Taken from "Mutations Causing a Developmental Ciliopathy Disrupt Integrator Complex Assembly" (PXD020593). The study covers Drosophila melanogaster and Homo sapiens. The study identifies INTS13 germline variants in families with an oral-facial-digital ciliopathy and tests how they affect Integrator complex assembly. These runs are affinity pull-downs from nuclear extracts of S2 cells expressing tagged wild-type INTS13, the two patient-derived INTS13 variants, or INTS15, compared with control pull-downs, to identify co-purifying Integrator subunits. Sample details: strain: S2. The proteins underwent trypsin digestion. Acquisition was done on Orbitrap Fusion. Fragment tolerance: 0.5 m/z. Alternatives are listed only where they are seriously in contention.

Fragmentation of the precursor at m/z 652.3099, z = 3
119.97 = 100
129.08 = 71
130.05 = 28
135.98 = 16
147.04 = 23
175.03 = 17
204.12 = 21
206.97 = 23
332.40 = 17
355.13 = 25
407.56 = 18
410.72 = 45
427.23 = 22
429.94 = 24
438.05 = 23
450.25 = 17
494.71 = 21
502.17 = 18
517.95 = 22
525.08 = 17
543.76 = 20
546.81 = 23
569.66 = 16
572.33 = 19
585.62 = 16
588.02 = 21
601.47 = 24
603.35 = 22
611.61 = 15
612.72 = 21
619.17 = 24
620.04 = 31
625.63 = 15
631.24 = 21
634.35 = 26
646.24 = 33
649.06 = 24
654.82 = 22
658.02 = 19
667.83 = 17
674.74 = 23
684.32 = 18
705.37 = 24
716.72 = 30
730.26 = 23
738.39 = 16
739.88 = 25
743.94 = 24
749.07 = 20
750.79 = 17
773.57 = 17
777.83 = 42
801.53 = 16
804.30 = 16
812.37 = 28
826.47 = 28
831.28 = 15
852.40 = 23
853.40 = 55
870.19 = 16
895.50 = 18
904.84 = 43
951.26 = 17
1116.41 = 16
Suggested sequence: FSNKPQEGNTFDEEGKK (confidence 99%)
Chemical formula: C84H127N23O31
Theoretical neutral mass: 1953.9068 Da
Precursor mass error: +0.5 ppm
Explained intensity: 28%
Bond coverage: 6 of 16
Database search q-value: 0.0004
Neutral mass: 1953.908 Da
Assigned peaks:
119.97 = 100 immonium F
129.08 = 71 y1-H2O
130.05 = 28 ?
135.98 = 16 ?
147.04 = 23 y1
175.03 = 17 ?
204.12 = 21 ?
206.97 = 23 ?
332.40 = 17 y3
355.13 = 25 ?
407.56 = 18 ?
410.72 = 45 ?
427.23 = 22 ?
429.94 = 24 ?
438.05 = 23 ?
450.25 = 17 ?
494.71 = 21 ?
502.17 = 18 ?
517.95 = 22 ?
525.08 = 17 ?
543.76 = 20 ?
546.81 = 23 ?
569.66 = 16 ?
572.33 = 19 y5-H2O
585.62 = 16 ?
588.02 = 21 ?
601.47 = 24 ?
603.35 = 22 ?
611.61 = 15 ?
612.72 = 21 ?
619.17 = 24 ?
620.04 = 31 ?
625.63 = 15 ?
631.24 = 21 ?
634.35 = 26 ?
646.24 = 33 precursor-H2O+++
649.06 = 24 ?
654.82 = 22 ?
658.02 = 19 ?
667.83 = 17 ?
674.74 = 23 ?
684.32 = 18 b6-H2O
705.37 = 24 y6
716.72 = 30 ?
730.26 = 23 ?
738.39 = 16 ?
739.88 = 25 y13++
743.94 = 24 ?
749.07 = 20 ?
750.79 = 17 ?
773.57 = 17 ?
777.83 = 42 ?
801.53 = 16 ?
804.30 = 16 ?
812.37 = 28 b14++
826.47 = 28 ?
831.28 = 15 b7
852.40 = 23 y7
853.40 = 55 ?
870.19 = 16 ?
895.50 = 18 ?
904.84 = 43 b16++ or y16++
951.26 = 17 ?
1116.41 = 16 ?